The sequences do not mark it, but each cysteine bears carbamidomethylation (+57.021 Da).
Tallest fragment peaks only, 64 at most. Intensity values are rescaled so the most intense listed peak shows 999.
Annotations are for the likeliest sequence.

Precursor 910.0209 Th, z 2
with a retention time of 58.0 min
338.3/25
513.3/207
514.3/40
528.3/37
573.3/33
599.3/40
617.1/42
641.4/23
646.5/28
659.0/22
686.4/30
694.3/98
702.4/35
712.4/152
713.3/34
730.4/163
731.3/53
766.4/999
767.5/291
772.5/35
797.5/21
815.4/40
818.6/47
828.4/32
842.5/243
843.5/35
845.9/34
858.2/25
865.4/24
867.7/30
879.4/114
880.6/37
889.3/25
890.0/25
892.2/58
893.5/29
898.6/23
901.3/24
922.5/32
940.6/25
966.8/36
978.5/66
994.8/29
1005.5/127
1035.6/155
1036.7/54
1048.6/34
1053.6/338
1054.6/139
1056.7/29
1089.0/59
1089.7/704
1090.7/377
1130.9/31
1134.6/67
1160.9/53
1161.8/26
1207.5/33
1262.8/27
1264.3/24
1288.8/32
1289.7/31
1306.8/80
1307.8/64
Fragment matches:
513.3 y5
766.4 y8 +PGV
879.4 y9 +L
1089.7 y11 +PL
730.4 b7
940.6 b9 +PL
1053.6 b10 +L
1306.8 b13 +PGV
338.3 b3-H2O
641.4 b6-H2O
712.4 b7-H2O
922.5 b9-H2O
1035.6 b10-H2O
1288.8 b13-H2O
702.4 a7
514.3 y5 M+1
731.3 b7 M+1
767.5 y8 M+1
1036.7 b10-H2O M+1
1054.6 b10 M+1
1090.7 y11 M+1
1289.7 b13-H2O M+1
1307.8 b13 M+1
Top candidate: EILSDTAPLLPGVPVAAR - 90%
PTMs: none
Chemical formula: C82H139N21O25
Error: +1.2 ppm
Backbone bonds with an ion: 4 of 17
Protein match: Uncharacterized protein (Tb07.27E10.570, Q57ZG1)
Protein positions: 779-796
Species: Trypanosoma brucei
Observed mass: 1818.027 Da
Order taken from the database: E1-A7, P8-L9, P11-V13, P14-R18

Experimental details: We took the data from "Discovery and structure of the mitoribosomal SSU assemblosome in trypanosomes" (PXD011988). The sample originates from Trypanosoma brucei brucei TREU927. Recorded for this sample: strain: TREU927; material: affinity-purified mitoribosomal small subunit assembly intermediate. Protease used: trypsin. Instrument | LTQ Orbitrap Elite. Fragment masses are of low resolution, good to about 0.5 m/z.